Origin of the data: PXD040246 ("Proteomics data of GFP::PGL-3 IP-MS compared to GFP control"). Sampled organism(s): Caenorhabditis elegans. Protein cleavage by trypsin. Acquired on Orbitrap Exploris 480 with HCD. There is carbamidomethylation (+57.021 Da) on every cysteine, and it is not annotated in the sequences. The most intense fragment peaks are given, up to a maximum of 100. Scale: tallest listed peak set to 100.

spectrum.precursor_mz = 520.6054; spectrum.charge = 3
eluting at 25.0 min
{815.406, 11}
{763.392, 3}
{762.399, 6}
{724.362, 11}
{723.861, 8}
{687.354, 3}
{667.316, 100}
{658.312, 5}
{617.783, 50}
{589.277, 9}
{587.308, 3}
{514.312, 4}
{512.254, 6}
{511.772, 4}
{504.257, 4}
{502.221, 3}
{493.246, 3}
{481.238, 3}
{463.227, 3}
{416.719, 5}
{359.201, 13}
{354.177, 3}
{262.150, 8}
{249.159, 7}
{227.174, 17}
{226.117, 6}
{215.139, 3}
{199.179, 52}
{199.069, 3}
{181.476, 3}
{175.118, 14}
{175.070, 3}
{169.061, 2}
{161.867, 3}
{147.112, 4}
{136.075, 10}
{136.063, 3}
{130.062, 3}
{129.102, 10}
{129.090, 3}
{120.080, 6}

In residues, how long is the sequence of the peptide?
Peptide length = 14 residues.

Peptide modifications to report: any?
None.

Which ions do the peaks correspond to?
175.118: y(1) | 262.150: y(2) | 359.201: y(6) 2+ | 416.719: y(7) 2+ | 481.238: y(8) 2+ | 589.277: y(10) 2+ | 617.783: y(11) 2+ | 667.316: y(12) 2+ | 723.861: y(13) 2+ | 227.174: b(2) | 815.406: y(7)-NH3 | 658.312: y(12)-H2O 2+ | 199.179: a(2) | 724.362: y(13) 2+ isotope

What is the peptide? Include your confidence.
LIVGSEEDGRLESR
Chance of being right: 99%

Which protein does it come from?
Kinesin-like protein (krp95, Q9GV92), residues 448 to 461; the same sequence is also encoded elsewhere (other genes: 1).

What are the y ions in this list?
y1, y2, y6, y7, y8, y10, y11, y12 and y13.

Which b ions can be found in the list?
b2.

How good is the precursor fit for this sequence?
The theoretical value, m/z 520.6056, yields a relative error of -0.5 ppm.